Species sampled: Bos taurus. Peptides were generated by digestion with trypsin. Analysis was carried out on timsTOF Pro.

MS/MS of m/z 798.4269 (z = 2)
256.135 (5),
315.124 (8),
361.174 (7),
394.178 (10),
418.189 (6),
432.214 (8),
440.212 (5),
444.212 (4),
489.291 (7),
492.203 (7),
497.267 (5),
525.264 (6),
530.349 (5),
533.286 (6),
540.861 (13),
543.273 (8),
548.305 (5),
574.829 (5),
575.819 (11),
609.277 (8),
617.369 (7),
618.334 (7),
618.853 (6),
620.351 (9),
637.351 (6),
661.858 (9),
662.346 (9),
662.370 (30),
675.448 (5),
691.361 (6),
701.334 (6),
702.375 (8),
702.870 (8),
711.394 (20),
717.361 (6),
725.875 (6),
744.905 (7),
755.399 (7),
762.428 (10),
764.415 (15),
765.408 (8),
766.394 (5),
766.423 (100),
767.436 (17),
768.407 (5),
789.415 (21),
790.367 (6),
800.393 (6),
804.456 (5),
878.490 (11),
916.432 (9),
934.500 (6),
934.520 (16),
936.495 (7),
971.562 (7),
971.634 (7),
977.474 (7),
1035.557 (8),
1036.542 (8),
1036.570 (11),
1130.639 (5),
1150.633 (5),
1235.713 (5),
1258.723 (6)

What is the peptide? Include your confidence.
SSVSSLTGLM(ox)SNIRK (0.99)

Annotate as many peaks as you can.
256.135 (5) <?>,
315.124 (8) <?>,
361.174 (7) <b4>,
394.178 (10) <?>,
418.189 (6) <?>,
432.214 (8) <?>,
440.212 (5) <?>,
444.212 (4) <?>,
489.291 (7) <?>,
492.203 (7) <?>,
497.267 (5) <?>,
525.264 (6) <?>,
530.349 (5) <y4>,
533.286 (6) <?>,
540.861 (13) <?>,
543.273 (8) <b6-H2O>,
548.305 (5) <?>,
574.829 (5) <y10++>,
575.819 (11) <?>,
609.277 (8) <?>,
617.369 (7) <y5>,
618.334 (7) <y11++>,
618.853 (6) <?>,
620.351 (9) <?>,
637.351 (6) <?>,
661.858 (9) <y12++>,
662.346 (9) <b7>,
662.370 (30) <?>,
675.448 (5) <?>,
691.361 (6) <?>,
701.334 (6) <b8-H2O>,
702.375 (8) <y13-H2O++>,
702.870 (8) <y13-NH3++>,
711.394 (20) <y13++>,
717.361 (6) <?>,
725.875 (6) <?>,
744.905 (7) <?>,
755.399 (7) <?>,
762.428 (10) <?>,
764.415 (15) <y6>,
765.408 (8) <?>,
766.394 (5) <?>,
766.423 (100) <?>,
767.436 (17) <?>,
768.407 (5) <?>,
789.415 (21) <p-H2O++>,
790.367 (6) <?>,
800.393 (6) <?>,
804.456 (5) <?>,
878.490 (11) <?>,
916.432 (9) <?>,
934.500 (6) <?>,
934.520 (16) <y8>,
936.495 (7) <?>,
971.562 (7) <y9-CH4SO>,
971.634 (7) <?>,
977.474 (7) <?>,
1035.557 (8) <y9>,
1036.542 (8) <?>,
1036.570 (11) <?>,
1130.639 (5) <y10-H2O>,
1150.633 (5) <?>,
1235.713 (5) <?>,
1258.723 (6) <y12-CH4SO>

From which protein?
BPI fold containing family A, member 2C (BSP30C, Q0PH99), residues 187 to 201.

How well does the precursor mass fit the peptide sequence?
By calculation the m/z is 798.4247, which means an error of +2.7 ppm.